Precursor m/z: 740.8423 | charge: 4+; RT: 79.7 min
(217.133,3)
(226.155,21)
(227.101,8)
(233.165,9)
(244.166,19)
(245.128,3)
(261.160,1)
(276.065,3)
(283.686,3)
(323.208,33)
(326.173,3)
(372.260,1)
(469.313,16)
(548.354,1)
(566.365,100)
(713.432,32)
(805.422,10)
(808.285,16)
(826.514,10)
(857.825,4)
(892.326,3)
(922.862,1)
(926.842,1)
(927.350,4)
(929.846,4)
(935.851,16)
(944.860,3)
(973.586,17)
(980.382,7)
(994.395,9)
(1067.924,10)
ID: DC(+57.02)GC(+57.02)KPC(+57.02)IC(+57.02)TVPEVSSVFIFPPKPK plus a calcium ion in place of two protons (+37.947 Da), site not determined (probable, 90%)
Peak labels: 244.166 y_2; 372.260 y_3; 469.313 y_4; 566.365 y_5; 283.686 y_5++; 713.432 y_6; 826.514 y_7; 973.586 y_8; 805.422 y_14++; 276.065 b_2; 808.285 b_13++; 857.825 b_14++; 944.860 b_16++; 994.395 b_17++; 1067.924 b_18++; 226.155 y_2-H2O; 892.326 b_15-H2O++; 935.851 b_16-H2O++; 217.133 internal FP-CO; 233.165 internal FI-CO; 245.128 internal FP; 261.160 internal FI; 323.208 internal PPK

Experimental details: Organism(s): Arabidopsis thaliana. Sample details: strain: Col-0; material: roots; treatment: naphthyl acetic acid; dose: 5 µM; time: 3 days after treatment (17 days growth); medium: 0.3x Murashige and Skoog, 1% sucrose, liquid; extract: anti-GFP co-immunoprecipitation of crosslinked microsomes. Enzymatic digestion was performed using trypsin. Instrument: Q Exactive.